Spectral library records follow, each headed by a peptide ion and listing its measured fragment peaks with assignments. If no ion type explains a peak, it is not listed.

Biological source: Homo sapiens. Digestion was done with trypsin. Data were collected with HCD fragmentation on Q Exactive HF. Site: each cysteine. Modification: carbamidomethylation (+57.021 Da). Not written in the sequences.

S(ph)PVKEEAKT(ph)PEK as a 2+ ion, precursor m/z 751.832
129.103	6	y1-H2O
147.113	1	y1
266.150	7	b3-H3PO4
355.198	2	y3-H2O
364.127	2	b3
373.209	8	y3
394.245	1	b4-H3PO4
456.246	12	y4-H3PO4
521.284	2	y9-H3PO4++
570.271	3	y9++
619.344	2	y11-H3PO4++
619.806	1	y10++
629.789	2	b11-H3PO4++
668.332	7	y11++
678.779	1	b11++
702.843	100	parent-H3PO4++
742.826	10	parent-H2O++
851.462	5	b8-H3PO4
882.396	1	y7
913.462	2	y8-H3PO4
931.431	2	b8-H2O
949.439	3	b8
993.427	1	y8-H2O
1011.439	2	y8
1032.478	2	b9-H3PO4
1041.558	3	y9-H3PO4
1139.536	2	y9
Posterior probability: 99%